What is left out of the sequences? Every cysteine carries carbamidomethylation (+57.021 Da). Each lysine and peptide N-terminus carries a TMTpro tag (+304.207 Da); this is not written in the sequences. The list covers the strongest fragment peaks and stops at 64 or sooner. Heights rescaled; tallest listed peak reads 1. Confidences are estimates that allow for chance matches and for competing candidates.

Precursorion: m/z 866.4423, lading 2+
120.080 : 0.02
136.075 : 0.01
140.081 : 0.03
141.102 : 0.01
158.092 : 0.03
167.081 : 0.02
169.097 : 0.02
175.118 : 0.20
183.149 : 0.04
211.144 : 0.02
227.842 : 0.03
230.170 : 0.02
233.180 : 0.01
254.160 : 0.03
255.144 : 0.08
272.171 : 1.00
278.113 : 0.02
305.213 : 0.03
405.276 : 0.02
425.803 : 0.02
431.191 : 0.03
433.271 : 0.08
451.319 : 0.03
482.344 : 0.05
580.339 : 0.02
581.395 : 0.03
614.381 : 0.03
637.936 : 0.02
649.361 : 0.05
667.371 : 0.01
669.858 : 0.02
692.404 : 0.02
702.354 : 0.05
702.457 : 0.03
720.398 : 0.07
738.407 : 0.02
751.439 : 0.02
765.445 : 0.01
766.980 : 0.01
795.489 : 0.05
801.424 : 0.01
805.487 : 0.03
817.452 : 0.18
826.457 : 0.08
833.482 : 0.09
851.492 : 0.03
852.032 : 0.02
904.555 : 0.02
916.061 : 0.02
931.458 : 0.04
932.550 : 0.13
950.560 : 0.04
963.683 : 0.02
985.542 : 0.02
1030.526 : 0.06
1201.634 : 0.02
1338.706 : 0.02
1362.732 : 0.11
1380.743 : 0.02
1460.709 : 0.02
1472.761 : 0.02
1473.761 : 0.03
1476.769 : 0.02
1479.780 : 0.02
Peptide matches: {"QFS(+79.97)ALVPAFDPR": "99%"}
Chemical formula: C71[13C]7H120N17[15N]2O23P
Theoretical neutral mass: 1730.8718 Da
Mass error: -1.0 ppm
Matched intensity: 71%
Bonds covered: 7 of 11
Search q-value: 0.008
Source protein: E3 ubiquitin-protein ligase HECTD1 (HECTD1, Q9ULT8)
Taxon: Homo sapiens
Observed mass: 1730.870 Da
Order not fixed by the main ion series: A4-L5, P7-D10
Fragment annotation:
272.17	y2
175.12	y1
817.45	precursor-H3PO4^2+
932.55	b6-H3PO4
1362.73	b10-H3PO4
833.48	b5-H3PO4
255.14	y2-NH3
433.27	b1
720.40	b4-H3PO4
1030.53	b6
702.35	y6
649.36	b3-H3PO4
931.46	b5
431.19	internal PAFD
254.16	y2-H2O
158.09	y1-NH3
305.21	whole tag
1460.71	b10
985.54	y9
1201.63	y11-H3PO4
580.34	b2
169.10	internal PA
405.28	a1
120.08	immonium F
141.10	internal PA-CO
801.42	y7

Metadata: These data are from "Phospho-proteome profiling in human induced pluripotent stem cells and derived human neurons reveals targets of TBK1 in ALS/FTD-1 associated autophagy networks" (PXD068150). The material is from Homo sapiens. The sample was digested using trypsin. Fragmentation type: HCD.